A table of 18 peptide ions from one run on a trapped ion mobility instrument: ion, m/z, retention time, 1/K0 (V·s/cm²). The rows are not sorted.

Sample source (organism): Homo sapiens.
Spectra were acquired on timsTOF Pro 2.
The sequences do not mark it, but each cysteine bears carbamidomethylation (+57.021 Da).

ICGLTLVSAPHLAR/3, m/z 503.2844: 67.0 min, 1/K0 0.881
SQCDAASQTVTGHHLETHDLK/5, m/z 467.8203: 37.4 min, 1/K0 0.810
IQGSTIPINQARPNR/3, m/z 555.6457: 41.6 min, 1/K0 0.887
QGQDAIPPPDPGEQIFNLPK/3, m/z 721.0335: 81.7 min, 1/K0 0.968
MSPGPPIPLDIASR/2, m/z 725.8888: 77.0 min, 1/K0 1.018
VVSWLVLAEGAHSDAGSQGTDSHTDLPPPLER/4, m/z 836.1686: 82.2 min, 1/K0 1.060
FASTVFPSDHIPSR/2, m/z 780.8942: 58.7 min, 1/K0 1.121
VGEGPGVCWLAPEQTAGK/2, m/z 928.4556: 69.1 min, 1/K0 1.124
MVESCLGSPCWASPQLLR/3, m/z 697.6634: 80.9 min, 1/K0 0.922
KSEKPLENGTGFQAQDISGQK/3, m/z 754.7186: 42.2 min, 1/K0 0.938
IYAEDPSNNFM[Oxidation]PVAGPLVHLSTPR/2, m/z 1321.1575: 78.0 min, 1/K0 1.326
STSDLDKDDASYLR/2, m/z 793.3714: 45.5 min, 1/K0 1.064
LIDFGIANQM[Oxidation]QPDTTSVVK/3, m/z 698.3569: 74.4 min, 1/K0 0.905
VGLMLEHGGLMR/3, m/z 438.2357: 60.5 min, 1/K0 0.805
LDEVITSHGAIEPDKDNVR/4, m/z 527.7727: 50.0 min, 1/K0 0.919
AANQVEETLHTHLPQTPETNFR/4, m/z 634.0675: 63.1 min, 1/K0 0.926
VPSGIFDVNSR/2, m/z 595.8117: 60.1 min, 1/K0 0.945
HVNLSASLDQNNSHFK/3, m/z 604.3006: 43.2 min, 1/K0 0.933